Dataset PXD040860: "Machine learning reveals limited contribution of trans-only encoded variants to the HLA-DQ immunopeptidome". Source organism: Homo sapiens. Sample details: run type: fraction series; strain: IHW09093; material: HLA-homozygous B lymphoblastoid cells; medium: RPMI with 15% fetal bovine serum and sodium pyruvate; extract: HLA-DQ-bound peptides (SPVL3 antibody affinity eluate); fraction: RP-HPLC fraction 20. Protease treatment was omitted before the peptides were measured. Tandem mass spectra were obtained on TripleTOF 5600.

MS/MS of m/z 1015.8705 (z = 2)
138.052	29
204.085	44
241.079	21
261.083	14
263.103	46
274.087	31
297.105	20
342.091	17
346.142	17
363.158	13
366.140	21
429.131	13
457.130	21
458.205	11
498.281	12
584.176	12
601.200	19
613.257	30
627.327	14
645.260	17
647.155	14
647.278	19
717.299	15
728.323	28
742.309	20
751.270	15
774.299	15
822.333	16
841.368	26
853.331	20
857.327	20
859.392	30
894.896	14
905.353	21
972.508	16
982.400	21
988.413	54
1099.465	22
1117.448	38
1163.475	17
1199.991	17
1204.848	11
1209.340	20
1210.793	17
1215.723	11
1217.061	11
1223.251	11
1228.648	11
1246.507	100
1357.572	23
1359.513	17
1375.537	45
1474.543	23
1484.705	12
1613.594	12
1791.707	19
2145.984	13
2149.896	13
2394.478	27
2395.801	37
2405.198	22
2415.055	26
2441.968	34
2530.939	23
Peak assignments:
297.105	y(2)
613.257	internal PPGTME
645.260	internal PGTMEE
728.323	b(7)
841.368	b(8)-18
988.413	b(9)
1099.465	b(10)-18
1117.448	b(10)
1246.507	b(11)
1375.537	b(12)
Best candidate: YPDPPGTMEEEEEDDDY [0.90]
Modified residues: none
Elemental formula: C85H115N17O39S
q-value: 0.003
From protein: C-type lectin domain family 17, member A (CLEC17A, Q6ZS10)
Location: 10-26
Organism: Homo sapiens
Neutral mass: 2029.726 Da
Order not shown by the fragments: Y1-T7, M8-E9, E13-D15, D16-Y17